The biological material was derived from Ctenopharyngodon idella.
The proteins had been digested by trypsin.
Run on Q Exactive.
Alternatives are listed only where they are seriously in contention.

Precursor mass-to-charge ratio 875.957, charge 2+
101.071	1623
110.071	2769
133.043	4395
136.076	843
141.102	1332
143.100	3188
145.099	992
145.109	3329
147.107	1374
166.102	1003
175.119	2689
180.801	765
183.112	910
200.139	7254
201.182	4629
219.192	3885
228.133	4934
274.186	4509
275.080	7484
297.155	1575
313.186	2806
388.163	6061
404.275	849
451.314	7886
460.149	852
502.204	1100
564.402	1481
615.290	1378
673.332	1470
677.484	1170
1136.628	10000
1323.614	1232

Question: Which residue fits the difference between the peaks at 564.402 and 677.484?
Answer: Between the peaks lies a gap of 113.082, matching leucine or isoleucine (L/I), for which the residue mass is 113.084.

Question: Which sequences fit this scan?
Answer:
1) NLC[+57.0215]NLPC[+57.0215]SDLLK[+304.2054] (99%)

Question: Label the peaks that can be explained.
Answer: 1136.628 (y7); 451.314 (y1); 275.080 (int. C[+57.0215]N); 200.139 (a2); 388.163 (b3); 228.133 (b2); 133.043 (immonium C(cam)); 564.402 (y2); 615.290 (b5); 677.484 (y3); 502.204 (b4); 460.149 (int. PC[+57.0215]SD)